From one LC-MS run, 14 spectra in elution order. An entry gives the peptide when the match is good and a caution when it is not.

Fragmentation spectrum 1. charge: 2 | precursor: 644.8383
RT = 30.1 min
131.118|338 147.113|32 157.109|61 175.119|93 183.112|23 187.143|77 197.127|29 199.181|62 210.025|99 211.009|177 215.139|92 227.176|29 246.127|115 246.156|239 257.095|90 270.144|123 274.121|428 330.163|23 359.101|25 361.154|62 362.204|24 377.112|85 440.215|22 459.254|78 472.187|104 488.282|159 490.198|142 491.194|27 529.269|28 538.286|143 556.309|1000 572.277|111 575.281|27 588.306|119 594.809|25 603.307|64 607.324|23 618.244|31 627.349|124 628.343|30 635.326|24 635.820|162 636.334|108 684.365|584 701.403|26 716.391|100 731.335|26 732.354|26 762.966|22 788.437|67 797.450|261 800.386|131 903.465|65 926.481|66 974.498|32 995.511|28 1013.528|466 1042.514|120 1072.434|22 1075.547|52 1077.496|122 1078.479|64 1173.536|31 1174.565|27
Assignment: RQATDIDIEAR isolated at M+1 [0.99]
Annotated peaks: 175.12 = y1, 246.16 = y2, 488.28 = y4, 603.31 = y5, 716.39 = y6, 572.28 = b5, 800.39 = b7, 1042.51 = b9, 157.11 = y1-18, 635.33 = p-18(2+), 635.82 = p-17(2+)

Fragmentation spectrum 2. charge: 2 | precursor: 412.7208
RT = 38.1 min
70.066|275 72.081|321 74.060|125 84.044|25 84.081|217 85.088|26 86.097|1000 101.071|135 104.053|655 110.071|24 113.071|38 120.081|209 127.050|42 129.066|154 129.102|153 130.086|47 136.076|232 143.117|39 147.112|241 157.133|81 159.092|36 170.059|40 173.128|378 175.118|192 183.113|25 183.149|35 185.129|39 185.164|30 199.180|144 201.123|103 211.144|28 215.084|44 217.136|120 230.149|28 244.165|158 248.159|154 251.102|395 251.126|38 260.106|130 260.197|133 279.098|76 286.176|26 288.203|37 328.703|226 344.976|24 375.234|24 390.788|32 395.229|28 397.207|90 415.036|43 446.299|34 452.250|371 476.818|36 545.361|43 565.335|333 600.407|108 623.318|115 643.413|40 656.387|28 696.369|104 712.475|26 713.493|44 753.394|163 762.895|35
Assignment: QMIGFTK [0.99]
Annotated peaks: 147.11 = y1, 248.16 = y2, 395.23 = y3, 452.25 = y4, 565.34 = y5, 696.37 = y6, 260.11 = b2, 129.10 = y1-18, 130.09 = y1-17, 230.15 = y2-18, 101.07 = a1, 74.06 = immonium T, 84.04 = immonium Q-17, 84.08 = immonium K-17, 86.10 = immonium L/I, 104.05 = immonium M, 120.08 = immonium F

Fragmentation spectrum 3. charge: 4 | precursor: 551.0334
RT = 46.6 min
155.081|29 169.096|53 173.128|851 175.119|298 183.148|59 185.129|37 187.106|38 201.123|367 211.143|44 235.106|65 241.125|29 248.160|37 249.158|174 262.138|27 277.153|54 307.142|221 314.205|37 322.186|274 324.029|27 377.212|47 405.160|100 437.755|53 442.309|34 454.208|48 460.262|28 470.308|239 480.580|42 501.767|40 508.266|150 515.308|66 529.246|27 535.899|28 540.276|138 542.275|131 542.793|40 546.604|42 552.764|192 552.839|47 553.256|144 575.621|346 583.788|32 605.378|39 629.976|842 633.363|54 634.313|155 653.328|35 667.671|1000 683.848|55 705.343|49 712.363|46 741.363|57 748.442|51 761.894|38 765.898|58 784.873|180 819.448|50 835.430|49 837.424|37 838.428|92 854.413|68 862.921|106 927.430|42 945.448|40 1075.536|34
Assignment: SLLYSDVTRPGGNMYTTR(+14.02)R [0.30]
Annotated peaks: 175.12 = y1, 583.79 = y10(2+), 712.36 = y12(2+), 761.89 = y13(2+), 508.27 = y13(3+), 546.60 = y14(3+), 862.92 = y15(2+), 575.62 = y15(3+), 629.98 = y16(3+), 667.67 = y17(3+), 201.12 = b2, 314.21 = b3, 653.33 = y11-17(2+), 854.41 = y15-17(2+), 173.13 = a2, 155.08 = int. PG, 249.16 = int. LY-28, 277.15 = int. LY

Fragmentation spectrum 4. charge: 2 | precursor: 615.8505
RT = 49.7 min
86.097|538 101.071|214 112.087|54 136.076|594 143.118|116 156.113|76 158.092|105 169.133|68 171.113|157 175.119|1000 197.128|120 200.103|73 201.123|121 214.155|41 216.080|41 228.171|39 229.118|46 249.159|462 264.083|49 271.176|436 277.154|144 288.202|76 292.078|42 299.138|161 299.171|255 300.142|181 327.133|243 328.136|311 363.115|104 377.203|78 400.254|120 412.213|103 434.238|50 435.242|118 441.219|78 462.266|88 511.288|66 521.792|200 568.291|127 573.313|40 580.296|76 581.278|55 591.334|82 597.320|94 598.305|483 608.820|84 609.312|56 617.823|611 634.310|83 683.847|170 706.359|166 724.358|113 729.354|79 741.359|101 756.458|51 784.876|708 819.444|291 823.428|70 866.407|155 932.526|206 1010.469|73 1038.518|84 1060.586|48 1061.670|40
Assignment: VAQIIDTLTEK [0.99]
Annotated peaks: 377.20 = y3, 591.33 = y5, 706.36 = y6, 819.44 = y7, 932.53 = y8, 1060.59 = y9, 171.11 = b2, 299.17 = b3, 521.79 = y9-18(2+), 143.12 = a2, 271.18 = a3, 86.10 = immonium L/I, 101.07 = immonium Q

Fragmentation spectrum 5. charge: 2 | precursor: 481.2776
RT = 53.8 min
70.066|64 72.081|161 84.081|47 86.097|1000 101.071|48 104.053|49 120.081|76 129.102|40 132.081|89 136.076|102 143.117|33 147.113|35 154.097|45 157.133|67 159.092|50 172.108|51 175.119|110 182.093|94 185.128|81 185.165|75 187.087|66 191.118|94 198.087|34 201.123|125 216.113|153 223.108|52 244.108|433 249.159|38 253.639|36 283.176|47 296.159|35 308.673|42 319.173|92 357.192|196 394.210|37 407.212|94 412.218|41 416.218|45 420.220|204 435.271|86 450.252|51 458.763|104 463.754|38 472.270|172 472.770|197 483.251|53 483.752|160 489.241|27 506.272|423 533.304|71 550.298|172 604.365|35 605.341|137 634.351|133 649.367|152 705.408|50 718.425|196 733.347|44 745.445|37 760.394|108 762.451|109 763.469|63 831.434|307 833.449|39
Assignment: QAIVN(+0.98)FIR [0.85]
Annotated peaks: 175.12 = y1, 435.27 = y3, 550.30 = y4, 649.37 = y5, 762.45 = y6, 182.09 = b2-18, 296.16 = b3-17, 101.07 = a1, 172.11 = a2, 472.27 = p-18(2+), 72.08 = immonium V, 86.10 = immonium L/I, 120.08 = immonium F, 472.77 = p-18(2+) isotope

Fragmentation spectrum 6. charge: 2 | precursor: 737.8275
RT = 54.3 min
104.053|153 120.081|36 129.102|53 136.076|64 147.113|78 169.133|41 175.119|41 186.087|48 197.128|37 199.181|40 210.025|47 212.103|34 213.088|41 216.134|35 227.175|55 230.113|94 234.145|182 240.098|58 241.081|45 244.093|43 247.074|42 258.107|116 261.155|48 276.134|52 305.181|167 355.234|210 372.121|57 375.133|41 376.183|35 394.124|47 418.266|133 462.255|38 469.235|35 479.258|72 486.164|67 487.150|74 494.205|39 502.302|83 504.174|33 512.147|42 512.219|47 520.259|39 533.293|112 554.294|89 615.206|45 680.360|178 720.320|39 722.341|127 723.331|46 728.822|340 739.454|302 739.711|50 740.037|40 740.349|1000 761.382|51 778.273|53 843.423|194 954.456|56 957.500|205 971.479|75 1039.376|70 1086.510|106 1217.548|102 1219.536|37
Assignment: QEMN(+0.98)QYFDIASK [0.99]
Annotated peaks: 147.11 = y1, 234.15 = y2, 305.18 = y3, 418.27 = y4, 533.29 = y5, 680.36 = y6, 843.42 = y7, 971.48 = y8, 1086.51 = y9, 1217.55 = y10, 258.11 = b2, 504.17 = b4, 129.10 = y1-18, 216.13 = y2-18, 954.46 = y8-17, 240.10 = b2-18, 241.08 = b2-17, 372.12 = b3-17, 486.16 = b4-18, 487.15 = b4-17, 615.21 = b5-17, 778.27 = b6-17, 1039.38 = b8-18, 230.11 = a2, 728.82 = p-18(2+), 244.09 = int. N(+0.98)Q, 247.07 = int. MN(+0.98), 375.13 = int. MN(+0.98)Q, 104.05 = immonium M, 120.08 = immonium F, 136.08 = immonium Y

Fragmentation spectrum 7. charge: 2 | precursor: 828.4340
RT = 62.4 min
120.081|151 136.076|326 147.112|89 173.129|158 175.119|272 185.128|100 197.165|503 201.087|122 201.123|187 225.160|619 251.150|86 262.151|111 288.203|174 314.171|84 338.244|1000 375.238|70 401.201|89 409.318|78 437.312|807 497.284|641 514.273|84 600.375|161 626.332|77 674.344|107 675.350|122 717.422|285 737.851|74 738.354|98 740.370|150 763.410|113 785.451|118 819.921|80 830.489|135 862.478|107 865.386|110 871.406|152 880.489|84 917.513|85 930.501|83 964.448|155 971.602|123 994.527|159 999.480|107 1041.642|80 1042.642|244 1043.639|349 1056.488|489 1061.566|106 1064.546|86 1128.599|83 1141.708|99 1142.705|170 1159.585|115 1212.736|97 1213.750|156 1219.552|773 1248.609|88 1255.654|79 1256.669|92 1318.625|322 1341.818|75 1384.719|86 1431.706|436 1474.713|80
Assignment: TVAELM(+15.99)NYGATLLSR isolated at M+1 [0.80]
Annotated peaks: 175.12 = y1, 262.15 = y2, 375.24 = y3, 717.42 = y7, 880.49 = y8, 994.53 = y9, 201.12 = b2, 401.20 = b4, 862.48 = y8-18, 173.13 = a2, 136.08 = immonium Y

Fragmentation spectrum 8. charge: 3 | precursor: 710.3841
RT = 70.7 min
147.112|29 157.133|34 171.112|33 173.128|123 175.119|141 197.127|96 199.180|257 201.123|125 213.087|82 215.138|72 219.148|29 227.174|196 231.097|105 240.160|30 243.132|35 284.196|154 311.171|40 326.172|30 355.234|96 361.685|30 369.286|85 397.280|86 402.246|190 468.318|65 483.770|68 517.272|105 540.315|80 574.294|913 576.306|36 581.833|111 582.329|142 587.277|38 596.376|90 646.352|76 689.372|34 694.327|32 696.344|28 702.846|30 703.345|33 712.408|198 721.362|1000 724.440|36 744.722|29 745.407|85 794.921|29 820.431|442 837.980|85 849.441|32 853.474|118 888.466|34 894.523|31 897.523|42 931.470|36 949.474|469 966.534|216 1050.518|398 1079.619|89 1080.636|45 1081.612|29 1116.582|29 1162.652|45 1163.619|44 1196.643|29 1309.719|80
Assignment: LIGLAQQQNLTEVFGDNLR [0.99]
Annotated peaks: 175.12 = y1, 402.25 = y3, 517.27 = y4, 574.29 = y5, 721.36 = y6, 820.43 = y7, 949.47 = y8, 1050.52 = y9, 227.17 = b2, 284.20 = b3, 397.28 = b4, 468.32 = b5, 596.38 = b6, 724.44 = b7, 966.53 = b9, 1079.62 = b10, 1309.72 = b12, 931.47 = y8-18, 1162.65 = b11-18, 199.18 = a2, 369.29 = a4, 171.11 = int. IG, 197.13 = int. LT-18, 213.09 = int. TE-18, 215.14 = int. LT, 231.10 = int. TE, 355.23 = int. IGLA

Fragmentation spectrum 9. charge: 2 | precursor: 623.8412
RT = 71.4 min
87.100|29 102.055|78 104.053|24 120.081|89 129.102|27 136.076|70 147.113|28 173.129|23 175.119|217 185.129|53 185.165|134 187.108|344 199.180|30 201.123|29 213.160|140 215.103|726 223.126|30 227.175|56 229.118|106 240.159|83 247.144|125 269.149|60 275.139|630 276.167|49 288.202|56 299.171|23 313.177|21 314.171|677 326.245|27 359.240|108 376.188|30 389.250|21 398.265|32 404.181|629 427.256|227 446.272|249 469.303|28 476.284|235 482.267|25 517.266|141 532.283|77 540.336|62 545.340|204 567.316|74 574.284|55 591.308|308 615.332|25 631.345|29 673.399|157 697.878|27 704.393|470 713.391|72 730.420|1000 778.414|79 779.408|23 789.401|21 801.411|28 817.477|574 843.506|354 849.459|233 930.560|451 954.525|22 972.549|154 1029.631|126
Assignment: (+27.99)-FVELGQVSAIR [0.85]
Annotated peaks: 175.12 = y1, 288.20 = y2, 359.24 = y3, 446.27 = y4, 545.34 = y5, 673.40 = y6, 730.42 = y7, 843.51 = y8, 972.55 = y9, 275.14 = b2, 404.18 = b3, 517.27 = b4, 574.28 = b5, 801.41 = b7, 713.39 = y7-17, 247.14 = a2, 376.19 = a3, 615.33 = p-17(2+), 185.13 = int. AI, 187.11 = int. VS, 201.12 = int. VE-28, 229.12 = int. VE, 299.17 = int. LGQ, 102.06 = immonium E, 120.08 = immonium F

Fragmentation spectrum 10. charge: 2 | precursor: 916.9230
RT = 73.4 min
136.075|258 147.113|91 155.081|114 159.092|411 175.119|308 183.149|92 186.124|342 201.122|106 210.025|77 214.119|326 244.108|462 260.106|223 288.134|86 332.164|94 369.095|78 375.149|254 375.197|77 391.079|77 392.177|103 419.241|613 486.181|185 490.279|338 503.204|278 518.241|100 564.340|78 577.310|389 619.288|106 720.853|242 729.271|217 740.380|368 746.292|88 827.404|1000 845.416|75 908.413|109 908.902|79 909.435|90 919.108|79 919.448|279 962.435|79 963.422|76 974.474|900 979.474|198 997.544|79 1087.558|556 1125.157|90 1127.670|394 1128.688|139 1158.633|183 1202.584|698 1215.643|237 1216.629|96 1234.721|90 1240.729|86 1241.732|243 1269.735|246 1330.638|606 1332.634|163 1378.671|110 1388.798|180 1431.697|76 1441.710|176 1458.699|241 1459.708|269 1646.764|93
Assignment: WGMQQDLFSYSAPFR [0.99]
Annotated peaks: 175.12 = y1, 419.24 = y3, 490.28 = y4, 577.31 = y5, 740.38 = y6, 827.40 = y7, 974.47 = y8, 1087.56 = y9, 1202.58 = y10, 1330.64 = y11, 1458.70 = y12, 1646.76 = y14, 244.11 = b2, 375.15 = b3, 503.20 = b4, 746.29 = b6, 720.85 = y12-18(2+), 486.18 = b4-17, 729.27 = b6-17, 908.41 = p-17(2+), 260.11 = int. MQ, 136.08 = immonium Y, 159.09 = immonium W, 1459.71 = y12 isotope

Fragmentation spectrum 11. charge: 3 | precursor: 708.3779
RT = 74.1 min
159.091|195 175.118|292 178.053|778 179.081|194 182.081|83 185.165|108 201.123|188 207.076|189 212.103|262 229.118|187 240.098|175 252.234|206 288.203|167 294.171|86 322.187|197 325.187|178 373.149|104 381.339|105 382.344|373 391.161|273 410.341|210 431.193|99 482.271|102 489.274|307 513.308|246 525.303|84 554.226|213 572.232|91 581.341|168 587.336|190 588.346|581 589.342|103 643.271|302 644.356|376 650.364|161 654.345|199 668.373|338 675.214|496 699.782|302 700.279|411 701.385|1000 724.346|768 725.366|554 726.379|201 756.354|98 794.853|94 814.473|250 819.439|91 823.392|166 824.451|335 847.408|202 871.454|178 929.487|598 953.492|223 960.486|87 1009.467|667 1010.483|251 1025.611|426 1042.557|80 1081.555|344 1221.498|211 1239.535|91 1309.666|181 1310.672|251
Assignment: PGVTVAEAVEQIDIGGPAMIR [0.85]
Annotated peaks: 175.12 = y1, 288.20 = y2, 587.34 = y5, 294.17 = y5(2+), 644.36 = y6, 701.39 = y7, 929.49 = y9, 525.30 = b6, 654.35 = b7, 824.45 = b9, 953.49 = b10, 1081.56 = b11, 1309.67 = b13, 726.38 = y14-18(2+), 212.10 = int. GGP, 325.19 = int. IGGP, 1310.67 = b13 isotope

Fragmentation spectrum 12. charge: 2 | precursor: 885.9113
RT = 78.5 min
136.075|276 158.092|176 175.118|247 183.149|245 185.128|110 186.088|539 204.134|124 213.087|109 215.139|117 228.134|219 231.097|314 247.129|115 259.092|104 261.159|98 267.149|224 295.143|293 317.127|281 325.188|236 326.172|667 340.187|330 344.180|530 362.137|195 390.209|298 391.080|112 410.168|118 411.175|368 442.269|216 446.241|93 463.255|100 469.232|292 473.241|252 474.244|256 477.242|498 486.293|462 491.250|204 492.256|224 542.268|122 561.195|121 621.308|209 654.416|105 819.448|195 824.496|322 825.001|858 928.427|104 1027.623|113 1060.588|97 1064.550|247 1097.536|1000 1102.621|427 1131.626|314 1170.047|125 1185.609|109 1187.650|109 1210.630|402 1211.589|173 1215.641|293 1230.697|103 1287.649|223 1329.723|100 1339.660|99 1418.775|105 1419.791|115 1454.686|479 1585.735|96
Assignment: NAMDELKAYFE(-18.01)SGSAR [0.70]
Annotated peaks: 175.12 = y1, 390.21 = y4, 477.24 = y5, 1097.54 = y10, 1210.63 = y11, 1339.66 = y12, 1454.69 = y13, 1585.74 = y14, 186.09 = b2, 317.13 = b3, 561.20 = b5, 158.09 = a2, 442.27 = int. ELKA, 136.08 = immonium Y

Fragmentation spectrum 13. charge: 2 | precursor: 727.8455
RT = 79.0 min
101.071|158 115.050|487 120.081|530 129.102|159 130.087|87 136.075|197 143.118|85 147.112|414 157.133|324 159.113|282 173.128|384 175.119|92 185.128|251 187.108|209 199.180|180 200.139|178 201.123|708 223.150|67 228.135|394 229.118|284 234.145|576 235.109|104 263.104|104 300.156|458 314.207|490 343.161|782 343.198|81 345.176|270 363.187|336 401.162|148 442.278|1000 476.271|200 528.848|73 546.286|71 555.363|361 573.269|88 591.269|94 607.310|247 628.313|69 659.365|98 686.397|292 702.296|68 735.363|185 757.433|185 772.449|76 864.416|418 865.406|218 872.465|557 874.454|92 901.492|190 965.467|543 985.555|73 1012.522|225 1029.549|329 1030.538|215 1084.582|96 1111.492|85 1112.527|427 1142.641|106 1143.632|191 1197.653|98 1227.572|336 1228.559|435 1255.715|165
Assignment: (+43.01)-ALDFTEQMLESK [0.90]
Annotated peaks: 147.11 = y1, 234.15 = y2, 363.19 = y3, 476.27 = y4, 607.31 = y5, 735.36 = y6, 864.42 = y7, 965.47 = y8, 1112.53 = y9, 1227.57 = y10, 115.05 = b1, 228.14 = b2, 343.16 = b3, 591.27 = b5, 129.10 = y1-18, 130.09 = y1-17, 345.18 = y3-18, 573.27 = b5-18, 200.14 = a2, 101.07 = immonium Q, 120.08 = immonium F

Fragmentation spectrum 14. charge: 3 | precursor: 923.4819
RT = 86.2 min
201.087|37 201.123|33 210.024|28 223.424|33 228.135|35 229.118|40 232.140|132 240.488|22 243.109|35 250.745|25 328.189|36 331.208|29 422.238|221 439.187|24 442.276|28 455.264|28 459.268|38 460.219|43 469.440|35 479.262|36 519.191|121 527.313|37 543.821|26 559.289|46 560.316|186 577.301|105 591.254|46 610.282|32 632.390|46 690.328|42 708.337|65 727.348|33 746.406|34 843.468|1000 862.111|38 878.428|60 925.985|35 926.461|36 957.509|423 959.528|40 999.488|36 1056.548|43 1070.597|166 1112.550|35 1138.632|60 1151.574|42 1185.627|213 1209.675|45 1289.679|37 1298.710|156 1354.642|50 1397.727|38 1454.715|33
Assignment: VSFTAAM(+15.99)YQLGGQVLDLNPSVTQVGR isolated at M+1 [0.90]
Annotated peaks: 232.14 = y2, 331.21 = y3, 459.27 = y4, 560.32 = y5, 746.41 = y7, 843.47 = y8, 422.24 = y8(2+), 957.51 = y9, 479.26 = y9(2+), 1070.60 = y10, 1185.63 = y11, 1298.71 = y12, 577.30 = b6, 559.29 = b6-18, 201.12 = int. VT, 228.14 = int. QV, 229.12 = int. LD, 243.11 = int. GGQ, 328.19 = int. VLD

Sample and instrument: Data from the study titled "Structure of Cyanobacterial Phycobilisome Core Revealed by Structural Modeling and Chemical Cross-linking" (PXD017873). This one is from Synechocystis sp. PCC 6803 substr. GT-S. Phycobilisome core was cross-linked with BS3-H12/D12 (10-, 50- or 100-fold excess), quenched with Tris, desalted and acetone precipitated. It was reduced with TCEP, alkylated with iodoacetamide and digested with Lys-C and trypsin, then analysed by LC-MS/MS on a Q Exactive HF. Experimental condition: treatment: BS3 chemical cross-linking. For digestion, trypsin was used. Recorded on Q Exactive HF.